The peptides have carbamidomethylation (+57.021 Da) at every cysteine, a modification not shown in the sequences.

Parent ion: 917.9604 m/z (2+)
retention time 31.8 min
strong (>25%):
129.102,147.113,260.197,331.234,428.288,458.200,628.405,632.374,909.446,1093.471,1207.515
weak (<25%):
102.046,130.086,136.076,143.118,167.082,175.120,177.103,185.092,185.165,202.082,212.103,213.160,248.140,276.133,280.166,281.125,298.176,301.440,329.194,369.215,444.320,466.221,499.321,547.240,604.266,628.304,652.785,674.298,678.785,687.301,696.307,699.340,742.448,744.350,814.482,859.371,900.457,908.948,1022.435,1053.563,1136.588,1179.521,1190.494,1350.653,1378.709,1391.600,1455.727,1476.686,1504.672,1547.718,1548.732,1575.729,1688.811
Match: REGDVAACYANPSLALK (confidence 99%)
PTMs: only the fixed ones
Molecular formula: C78H127N23O26S
Calculated monoisotopic mass: 1833.9043 Da
Bond coverage: 12 of 16
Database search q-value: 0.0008
Source protein: UDP-glucose 4-epimerase (GALE, F6SUZ2)
Organism: Equus caballus
Order not fixed by the main ion series: R1-D4, V5-A6
Annotation:
* 1207.515 = b11+
* 458.200 = b4+
* 628.405 = y6+
* 260.197 = y2+
* 147.113 = y1+
* 331.234 = y3+
* 129.102 = y1-H2O+
* 1093.471 = b10+
* 909.446 = prec-NH3++
* 1575.729 = b15+
* 369.215 = int. PSLA
* 699.340 = b7+
* 859.371 = b8+
* 604.266 = b11++
* 1022.435 = b9+
* 687.301 = b13-H2O++
* 130.086 = y1-NH3+
* 547.240 = b10++
* 1476.686 = a14+
* 136.076 = imm. Y
* 1504.672 = b14+
* 280.166 = int. PSL-H2O
* 185.092 = int. PS
* 444.320 = y4+
* 1136.588 = y10+
* 1391.600 = b13+
* 908.948 = prec-H2O++
* 1179.521 = a11+
* 696.307 = b13++
* 298.176 = int. PSL
* 167.082 = int. PS-H2O
* 1190.494 = b11-NH3+
* 1548.732 = a15+ 13C
* 212.103 = int. NP
* 1547.718 = a15+
* 1688.811 = b16+
* 742.448 = y7+
* 628.304 = b6+
* 652.785 = b12++

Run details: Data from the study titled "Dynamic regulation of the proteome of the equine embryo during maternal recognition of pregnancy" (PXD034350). The sample was sourced from Equus caballus. The study examines how the proteome and transcriptome of the equine embryo change during maternal recognition of pregnancy. Embryos were collected by uterine flushing from mares on days 10 to 13 after ovulation, and proteins were compared mainly between small (≤5 mm) and large (≥7 mm) embryos. The sample: material: embryo (conceptus). The enzyme used for digestion was trypsin. Spectra were acquired by HCD fragmentation; the instrument was Q Exactive HF.